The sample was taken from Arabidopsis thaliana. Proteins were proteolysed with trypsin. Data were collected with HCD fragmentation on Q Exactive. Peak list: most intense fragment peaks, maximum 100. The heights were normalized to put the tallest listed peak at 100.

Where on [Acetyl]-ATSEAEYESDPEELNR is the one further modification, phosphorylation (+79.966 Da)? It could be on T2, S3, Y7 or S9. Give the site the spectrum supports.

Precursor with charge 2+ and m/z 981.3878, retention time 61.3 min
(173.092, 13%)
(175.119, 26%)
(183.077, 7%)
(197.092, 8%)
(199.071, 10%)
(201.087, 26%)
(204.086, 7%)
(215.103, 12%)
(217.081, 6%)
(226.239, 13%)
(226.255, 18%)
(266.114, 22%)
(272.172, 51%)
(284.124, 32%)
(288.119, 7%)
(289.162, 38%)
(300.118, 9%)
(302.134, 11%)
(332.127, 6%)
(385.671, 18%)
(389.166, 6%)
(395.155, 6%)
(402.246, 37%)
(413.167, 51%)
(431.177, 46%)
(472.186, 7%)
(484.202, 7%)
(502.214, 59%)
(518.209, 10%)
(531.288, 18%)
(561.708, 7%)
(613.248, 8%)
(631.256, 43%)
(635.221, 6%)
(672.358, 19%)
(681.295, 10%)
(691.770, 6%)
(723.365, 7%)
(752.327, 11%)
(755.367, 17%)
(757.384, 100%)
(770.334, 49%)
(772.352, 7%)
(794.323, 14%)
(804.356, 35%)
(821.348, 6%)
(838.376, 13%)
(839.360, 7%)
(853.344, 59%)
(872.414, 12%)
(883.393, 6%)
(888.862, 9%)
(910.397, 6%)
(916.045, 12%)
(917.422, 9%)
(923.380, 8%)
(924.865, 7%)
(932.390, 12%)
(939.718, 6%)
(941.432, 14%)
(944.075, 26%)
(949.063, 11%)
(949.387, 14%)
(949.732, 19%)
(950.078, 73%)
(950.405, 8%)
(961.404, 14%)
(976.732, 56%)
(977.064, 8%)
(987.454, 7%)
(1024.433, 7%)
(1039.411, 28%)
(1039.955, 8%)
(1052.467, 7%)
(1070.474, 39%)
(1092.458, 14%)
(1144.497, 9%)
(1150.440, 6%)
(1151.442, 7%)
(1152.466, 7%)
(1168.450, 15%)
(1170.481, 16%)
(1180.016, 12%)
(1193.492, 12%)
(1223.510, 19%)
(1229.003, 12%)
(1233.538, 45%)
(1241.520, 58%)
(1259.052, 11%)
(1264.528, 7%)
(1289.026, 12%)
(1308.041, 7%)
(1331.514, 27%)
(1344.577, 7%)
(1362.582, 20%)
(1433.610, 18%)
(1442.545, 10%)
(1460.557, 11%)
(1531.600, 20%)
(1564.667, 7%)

The modification resides on S9; written in full, [Acetyl]-ATSEAEYES[Phospho]DPEELNR. b7 at 794.323, y8 at 1039.411 and y9 at 1168.450 can be matched with the modification on S9, but not with it on Y7. Ion(s) b4 at 431.177, b5 at 502.214 and b6 at 631.256: match for S9, no match for S3. Evidence: b4 at 431.177, b5 at 502.214 and b6 at 631.256. Fits S9. Does not fit T2.

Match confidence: firm
Peak identities: 173.09 is EA-CO internal, 175.12 is y1, 183.08 is EA-H2O internal, 197.09 is b2-H2O, 199.07 is SE-H2O internal, 201.09 is EA internal, 215.10 is b2, 217.08 is SE internal, 284.12 is b3-H2O, 288.12 is SEA internal, 289.16 is y2, 302.13 is b3, 389.17 is TSEA internal, 402.25 is y3, 413.17 is b4-H2O, 431.18 is b4, 484.20 is b5-H2O, 502.21 is b5, 531.29 is y4, 613.25 is b6-H2O, 631.26 is b6, 757.38 is y6, 794.32 is b7, 872.41 is y7, 924.87 is y15²⁺, 932.39 is precursor-H3PO4²⁺, 941.43 is y8-H3PO4, 1039.41 is y8, 1070.47 is y9-H3PO4, 1150.44 is y9-H2O, 1151.44 is y9-H2O+i, 1168.45 is y9, 1233.54 is y10-H3PO4, 1331.51 is y10, 1362.58 is y11-H3PO4, 1433.61 is y12-H3PO4, 1442.55 is y11-H2O, 1460.56 is y11, 1531.60 is y12